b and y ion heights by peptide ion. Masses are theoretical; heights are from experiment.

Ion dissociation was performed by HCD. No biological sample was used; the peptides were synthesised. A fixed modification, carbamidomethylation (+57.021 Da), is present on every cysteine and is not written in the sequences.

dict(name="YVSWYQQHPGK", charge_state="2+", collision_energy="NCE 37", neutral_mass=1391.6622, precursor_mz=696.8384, ms2=[(147.113, 140, "y1"), (204.134, 260, "y2"), (263.139, 520, "b2"), (301.187, 1000, "y3"), (350.171, 180, "b3"), (429.217, 30, "y7^2"), (438.246, 310, "y4"), (536.250, 20, "b4"), (565.773, 20, "y9^2"), (566.305, 100, "y5"), (694.363, 160, "y6"), (699.314, 30, "b5"), (857.426, 460, "y7"), (1043.506, 100, "y8"), (1130.538, 290, "y9")])

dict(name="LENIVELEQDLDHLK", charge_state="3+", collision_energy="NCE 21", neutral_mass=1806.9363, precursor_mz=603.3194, ms2=[(147.113, 20, "y1"), (243.134, 330, "b2"), (357.177, 70, "b3"), (397.256, 20, "y3"), (470.261, 50, "b4"), (555.793, 20, "y9^2"), (569.329, 20, "b5"), (620.314, 80, "y10^2"), (625.367, 10, "y5"), (669.849, 270, "y11^2"), (698.372, 30, "b6"), (726.391, 90, "y12^2"), (740.394, 40, "y6"), (783.412, 1000, "y13^2"), (847.933, 220, "y14^2"), (868.452, 30, "y7"), (997.495, 20, "y8"), (1239.622, 20, "y10")])

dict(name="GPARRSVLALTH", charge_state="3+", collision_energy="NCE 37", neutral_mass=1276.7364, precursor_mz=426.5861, ms2=[(155.081, 40, "b2"), (156.077, 1000, "y1"), (257.124, 150, "y2"), (269.664, 40, "b5^2"), (313.180, 50, "b6^2"), (362.714, 50, "b7^2"), (370.208, 20, "y3"), (382.220, 20, "b4"), (419.256, 180, "b8^2"), (454.775, 510, "b9^2"), (511.317, 210, "b10^2"), (538.321, 10, "b5"), (554.330, 40, "y5"), (561.841, 60, "b11^2"), (562.338, 30, "y10^2"), (724.421, 10, "b7"), (837.505, 20, "b8"), (908.542, 50, "b9")])

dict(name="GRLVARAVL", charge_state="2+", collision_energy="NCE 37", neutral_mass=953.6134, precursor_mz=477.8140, ms2=[(132.102, 200, "y1"), (214.130, 257, "b2"), (231.170, 86, "y2"), (327.214, 743, "b3"), (362.732, 171, "b7^2"), (412.267, 86, "b8^2"), (426.282, 257, "b4"), (449.303, 57, "y8^2"), (458.309, 86, "y4"), (497.319, 286, "b5"), (529.346, 514, "y5"), (628.414, 1000, "y6"), (741.498, 886, "y7")])

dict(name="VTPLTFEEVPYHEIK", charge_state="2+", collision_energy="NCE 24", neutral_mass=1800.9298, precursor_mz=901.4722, ms2=[(201.123, 20, "b2"), (260.197, 20, "y2"), (389.239, 10, "y3"), (411.260, 20, "b4"), (512.308, 20, "b5"), (526.298, 10, "y4"), (659.376, 10, "b6"), (696.346, 40, "y11^2"), (752.888, 10, "y12^2"), (786.414, 180, "y6"), (788.419, 20, "b7"), (801.414, 1000, "y13^2"), (851.938, 70, "y14^2"), (885.483, 40, "y7"), (917.461, 20, "b8"), (1014.525, 40, "y8"), (1016.530, 30, "b9"), (1143.568, 60, "y9"), (1290.636, 80, "y10"), (1391.684, 80, "y11"), (1601.821, 40, "y13")])

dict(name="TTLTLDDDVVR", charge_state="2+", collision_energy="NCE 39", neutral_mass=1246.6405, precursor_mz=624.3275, ms2=[(175.119, 300, "y1"), (203.103, 430, "b2"), (274.187, 80, "y2"), (316.187, 70, "b3"), (373.256, 580, "y3"), (488.283, 570, "y4"), (603.310, 560, "y5"), (718.337, 690, "y6"), (831.421, 710, "y7"), (932.468, 1000, "y8"), (1045.552, 500, "y9")])

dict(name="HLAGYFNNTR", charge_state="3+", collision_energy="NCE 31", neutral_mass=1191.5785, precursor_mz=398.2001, ms2=[(175.119, 260, "y1"), (251.150, 620, "b2"), (276.167, 180, "y2"), (322.187, 130, "b3"), (379.209, 600, "b4"), (390.210, 450, "y3"), (504.252, 1000, "y4"), (542.272, 570, "b5"), (651.321, 200, "y5"), (689.341, 60, "b6")])

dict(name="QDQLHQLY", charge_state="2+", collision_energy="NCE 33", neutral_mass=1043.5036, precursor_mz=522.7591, ms2=[(182.081, 1000, "y1"), (244.093, 100, "b2"), (295.165, 110, "y2"), (311.651, 30, "b5^2"), (372.151, 30, "b3"), (375.680, 60, "b6^2"), (423.224, 100, "y3"), (432.222, 50, "b7^2"), (560.283, 100, "y4"), (622.294, 230, "b5"), (750.353, 130, "b6"), (801.425, 60, "y6"), (863.437, 100, "b7"), (916.452, 40, "y7")])

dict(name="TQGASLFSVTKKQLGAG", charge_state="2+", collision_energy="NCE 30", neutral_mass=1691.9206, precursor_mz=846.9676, ms2=[(204.098, 98, "y3"), (230.114, 1000, "b2"), (287.135, 686, "b3"), (317.182, 118, "y4"), (358.172, 373, "b4"), (445.204, 137, "b5"), (558.288, 157, "b6"), (573.336, 353, "y6"), (668.385, 235, "y13^2"), (688.880, 314, "b13^2"), (701.430, 274, "y7"), (732.414, 588, "y15^2"), (745.422, 451, "b14^2"), (802.478, 588, "y8"), (809.452, 177, "b16^2"), (901.547, 196, "y9"), (988.579, 647, "y10"), (1135.647, 667, "y11"), (1248.731, 353, "y12"), (1335.763, 314, "y13"), (1376.753, 137, "b13"), (1463.822, 392, "y15")])

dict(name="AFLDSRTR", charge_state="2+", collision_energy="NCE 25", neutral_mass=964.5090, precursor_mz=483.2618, ms2=[(175.119, 120, "y1"), (219.113, 280, "b2"), (260.154, 1000, "y4^2"), (276.167, 30, "y2"), (317.667, 30, "y5^2"), (332.197, 20, "b3"), (374.209, 200, "y6^2"), (447.224, 40, "b4"), (447.743, 120, "y7^2"), (519.300, 110, "y4"), (634.327, 150, "y5"), (690.357, 30, "b6"), (747.411, 130, "y6"), (791.405, 90, "b7")])

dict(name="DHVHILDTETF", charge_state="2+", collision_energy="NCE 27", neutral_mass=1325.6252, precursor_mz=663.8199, ms2=[(166.086, 490, "y1"), (253.093, 190, "b2"), (267.134, 1000, "y2"), (301.656, 10, "b5^2"), (352.162, 160, "b3"), (358.198, 40, "b6^2"), (396.177, 40, "y3"), (415.711, 220, "b7^2"), (466.235, 300, "b8^2"), (489.220, 320, "b4"), (497.224, 20, "y4"), (530.757, 580, "b9^2"), (581.280, 490, "b10^2"), (602.305, 490, "b5"), (612.251, 20, "y5"), (715.389, 400, "b6"), (725.335, 20, "y6"), (830.416, 400, "b7"), (931.463, 190, "b8"), (975.478, 20, "y8"), (1060.506, 680, "b9"), (1074.547, 30, "y9"), (1161.553, 120, "b10")])

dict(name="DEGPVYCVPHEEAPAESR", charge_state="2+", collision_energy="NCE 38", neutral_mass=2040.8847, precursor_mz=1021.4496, ms2=[(175.119, 170, "y1"), (245.077, 90, "b2"), (262.151, 300, "y2"), (302.098, 140, "b3"), (391.194, 30, "y3"), (399.151, 140, "b4"), (498.219, 70, "b5"), (513.236, 110, "y9^2"), (559.283, 270, "y5"), (561.762, 60, "y10^2"), (630.321, 310, "y6"), (661.283, 70, "b6"), (759.363, 220, "y7"), (888.406, 190, "y8"), (1025.465, 120, "y9"), (1122.517, 1000, "y10"), (1221.586, 70, "y11"), (1381.616, 70, "y12"), (1544.680, 50, "y13")])